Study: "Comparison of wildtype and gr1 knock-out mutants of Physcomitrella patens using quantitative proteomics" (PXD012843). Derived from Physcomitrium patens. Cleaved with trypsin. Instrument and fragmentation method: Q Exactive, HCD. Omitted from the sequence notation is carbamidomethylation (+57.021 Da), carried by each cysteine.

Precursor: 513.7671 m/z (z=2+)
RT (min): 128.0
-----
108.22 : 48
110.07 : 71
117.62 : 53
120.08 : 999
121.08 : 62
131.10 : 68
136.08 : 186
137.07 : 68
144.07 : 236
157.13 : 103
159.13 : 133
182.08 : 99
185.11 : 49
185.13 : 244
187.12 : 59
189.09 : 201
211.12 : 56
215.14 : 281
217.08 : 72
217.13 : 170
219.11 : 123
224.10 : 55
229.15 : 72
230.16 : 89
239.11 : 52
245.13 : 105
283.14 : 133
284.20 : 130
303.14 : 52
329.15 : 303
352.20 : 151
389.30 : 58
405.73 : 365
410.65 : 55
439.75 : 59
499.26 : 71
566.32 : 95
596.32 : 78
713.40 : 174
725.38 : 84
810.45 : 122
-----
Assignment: DTPFLTHPV
Confidence in the match: secure
Modifications: none
Molecular formula: C48H71N11O14
Calculated monoisotopic mass: 1025.5182 Da
Cleavages seen: 5 of 8
From protein: Glycine cleavage system P protein (LOC112293875, A9RLL8)
Residues: 536-544
Precursor neutral mass: 1025.520 Da
Annotation: immonium H at 110.07, immonium F at 120.08, a2 at 189.09, int. TH-28 at 211.12, y2 at 215.14, b2 at 217.08, int. PF-28 at 217.13, int. TH at 239.11, int. PF at 245.13, y3 at 352.20, y7^2+ at 405.73, int. FLTH at 499.26, y5 at 566.32, int. PFLTH at 596.32, y6 at 713.40, y7 at 810.45